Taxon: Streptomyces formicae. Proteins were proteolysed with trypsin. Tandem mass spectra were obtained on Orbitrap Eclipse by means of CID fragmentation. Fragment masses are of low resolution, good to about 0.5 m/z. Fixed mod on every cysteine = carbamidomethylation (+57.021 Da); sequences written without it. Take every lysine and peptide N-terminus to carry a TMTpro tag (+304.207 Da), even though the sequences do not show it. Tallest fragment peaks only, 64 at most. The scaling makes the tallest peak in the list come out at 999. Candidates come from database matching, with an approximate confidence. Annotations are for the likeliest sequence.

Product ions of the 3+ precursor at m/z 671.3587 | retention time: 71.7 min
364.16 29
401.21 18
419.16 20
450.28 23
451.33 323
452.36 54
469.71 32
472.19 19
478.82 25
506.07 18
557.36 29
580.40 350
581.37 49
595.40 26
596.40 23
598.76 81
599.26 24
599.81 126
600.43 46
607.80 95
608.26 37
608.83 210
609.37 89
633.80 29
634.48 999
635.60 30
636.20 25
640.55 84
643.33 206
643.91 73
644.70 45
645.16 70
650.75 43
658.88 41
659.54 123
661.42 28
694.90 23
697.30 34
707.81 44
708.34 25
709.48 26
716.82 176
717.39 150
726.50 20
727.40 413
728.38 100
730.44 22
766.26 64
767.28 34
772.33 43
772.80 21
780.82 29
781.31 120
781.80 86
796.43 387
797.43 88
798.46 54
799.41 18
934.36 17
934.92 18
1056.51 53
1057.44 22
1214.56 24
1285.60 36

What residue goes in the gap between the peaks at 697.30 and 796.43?
Here the gap is 99.13, a match for valine (V) with its residue mass of 99.07.

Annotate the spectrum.
634.48 → b9-H2O 2+
727.40 → y3
796.43 → b4
580.40 → y2
451.33 → y1
608.83 → y8 2+
643.33 → b9 2+
716.82 → b10 2+
599.81 → y8-H2O 2+
781.31 → b11 2+
728.38 → y3 M+1
607.80 → b8 2+
797.43 → b4 M+1
598.76 → b8-H2O 2+
452.36 → y1 M+1
1056.51 → b6
581.37 → y2 M+1
707.81 → b10-H2O 2+
1285.60 → b9
697.30 → b3
557.36 → b7 2+
709.48 → y3-H2O
478.82 → y6 2+
1214.56 → b8
450.28 → y5 2+
1057.44 → b6 M+1

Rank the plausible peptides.
YDNVPYGTAFEK 99%

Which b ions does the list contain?
b3, b4, b6, b7, b8, b9, b10 and b11.

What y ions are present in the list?
y1, y2, y3, y5, y6 and y8.

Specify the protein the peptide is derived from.
Zinc protease (KY5_5973, A0A291QH06), residues 149 to 160 (other genes whose proteins hold it: 1).